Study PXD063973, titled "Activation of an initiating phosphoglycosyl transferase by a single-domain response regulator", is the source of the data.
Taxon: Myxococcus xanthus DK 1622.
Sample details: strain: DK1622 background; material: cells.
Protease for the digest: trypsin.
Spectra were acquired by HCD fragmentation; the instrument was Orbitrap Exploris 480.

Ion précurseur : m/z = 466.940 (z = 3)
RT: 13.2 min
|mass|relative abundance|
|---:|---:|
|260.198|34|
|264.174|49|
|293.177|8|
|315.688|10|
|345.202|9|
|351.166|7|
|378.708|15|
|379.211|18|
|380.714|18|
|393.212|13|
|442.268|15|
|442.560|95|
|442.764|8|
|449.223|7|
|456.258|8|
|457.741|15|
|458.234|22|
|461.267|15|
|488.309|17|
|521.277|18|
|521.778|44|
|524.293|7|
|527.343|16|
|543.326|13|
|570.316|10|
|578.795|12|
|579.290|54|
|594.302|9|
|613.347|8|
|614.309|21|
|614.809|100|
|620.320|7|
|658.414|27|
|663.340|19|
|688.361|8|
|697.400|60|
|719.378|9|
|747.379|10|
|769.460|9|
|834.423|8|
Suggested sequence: RKQAEQGIVELK (90%)
PTMs: none
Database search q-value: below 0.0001
Protein match: Cell division protein FtsZ (ftsZ, Q1D0T7)
Location: 143-154
Species: Myxococcus xanthus
Observed mass: 1397.798 Da
Order not shown by the fragments: R1-E5, G7-I8, V9-E10, L11-K12
Fragment ions:
y2: 260.198
y4: 488.309
y6: 658.414
b5: 613.347
b8^2+: 456.258
b10^2+: 570.316
precursor-NH3^3+: 461.267